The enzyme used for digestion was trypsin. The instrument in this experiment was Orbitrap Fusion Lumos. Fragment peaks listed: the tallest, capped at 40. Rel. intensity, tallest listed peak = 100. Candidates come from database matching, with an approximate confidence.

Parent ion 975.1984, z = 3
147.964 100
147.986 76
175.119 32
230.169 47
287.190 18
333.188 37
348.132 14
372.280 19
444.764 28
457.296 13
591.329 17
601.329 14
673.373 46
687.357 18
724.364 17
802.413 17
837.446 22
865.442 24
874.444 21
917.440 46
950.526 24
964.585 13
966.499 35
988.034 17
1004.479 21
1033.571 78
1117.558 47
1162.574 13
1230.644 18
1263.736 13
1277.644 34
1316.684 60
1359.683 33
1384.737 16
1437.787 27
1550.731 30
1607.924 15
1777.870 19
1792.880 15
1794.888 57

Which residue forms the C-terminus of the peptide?
Arginine, i.e. R.

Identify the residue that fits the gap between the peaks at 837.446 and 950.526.
The distance between the peaks is 113.080, which fits the residue mass of leucine or isoleucine (L/I), 113.084.

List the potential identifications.
[TMT6plex]-ADK[TMT6plex]DQANDGLSSSLLILYLDSAR 99%

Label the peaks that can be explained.
175.119 y(1) | 333.188 y(3) | 724.364 y(6) | 837.446 y(7) | 950.526 y(8) | 1263.736 y(11) | 1437.787 y(13) | 444.764 b(4)^2+ | 601.329 b(7)^2+ | 1316.684 b(8) | 687.357 b(9)^2+ | 874.444 b(13)^2+ | 865.442 b(13)-H2O^2+ | 230.169 intact tag

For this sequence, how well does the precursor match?
Referenced to the computed m/z of 975.1974, the error is +1.0 ppm.

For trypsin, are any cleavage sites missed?
1 in total, after K3.

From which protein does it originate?
Extended synaptotagmin-2 (ESYT2, A0A8C0SNH6), residues 442 to 464 (shared; other genes: 4).

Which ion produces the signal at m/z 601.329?
Ion: b(7)^2+. m/z: 601.329. Corresponds to the first 7 residues (ADKDQAN), charge 2+.